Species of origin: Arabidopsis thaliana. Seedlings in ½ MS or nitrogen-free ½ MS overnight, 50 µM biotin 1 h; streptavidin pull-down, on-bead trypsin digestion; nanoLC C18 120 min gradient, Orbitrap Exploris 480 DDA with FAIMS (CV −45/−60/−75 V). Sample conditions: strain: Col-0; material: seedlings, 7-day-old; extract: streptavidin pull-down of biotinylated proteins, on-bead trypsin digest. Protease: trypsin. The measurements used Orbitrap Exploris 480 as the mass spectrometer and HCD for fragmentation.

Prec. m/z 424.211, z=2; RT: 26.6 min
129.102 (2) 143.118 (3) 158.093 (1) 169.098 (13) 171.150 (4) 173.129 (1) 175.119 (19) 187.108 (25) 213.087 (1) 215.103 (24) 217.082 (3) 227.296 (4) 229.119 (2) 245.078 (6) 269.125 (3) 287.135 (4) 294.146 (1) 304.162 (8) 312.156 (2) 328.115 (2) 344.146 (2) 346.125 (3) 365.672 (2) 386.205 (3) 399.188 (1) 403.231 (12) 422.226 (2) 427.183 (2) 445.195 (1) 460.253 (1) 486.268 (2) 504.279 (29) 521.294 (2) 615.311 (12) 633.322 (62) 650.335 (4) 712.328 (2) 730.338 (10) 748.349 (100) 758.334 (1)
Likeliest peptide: VDETVER
ID confidence: high
Could also be: none close
Modified residues: none
Intensity explained: 87%
Backbone bonds with an ion: 6 of 6
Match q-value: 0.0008
Protein match: 6-phosphogluconate dehydrogenase, decarboxylating 2 (PGD2, Q9FWA3)
Taxon: Arabidopsis thaliana
Precursor neutral mass: 846.407 Da
Stretches of unproven order: none
Annotated peaks:
y6+: 748.349
y5+: 633.322
y4+: 504.279
a2+: 187.108
b2+: 215.103
y1+: 175.119
y3+: 403.231
y5-H2O+: 615.311
y6-H2O+: 730.338
y2+: 304.162
int DE: 245.078
y2-NH3+: 287.135
int DET: 346.125
y3-NH3+: 386.205
int DE-CO: 217.082
b4-H2O+: 427.183
int VE: 229.119
int DET-H2O: 328.115
y6-H2O++: 365.672
b3+: 344.146
y4-H2O+: 486.268
y1-NH3+: 158.093
b4+: 445.195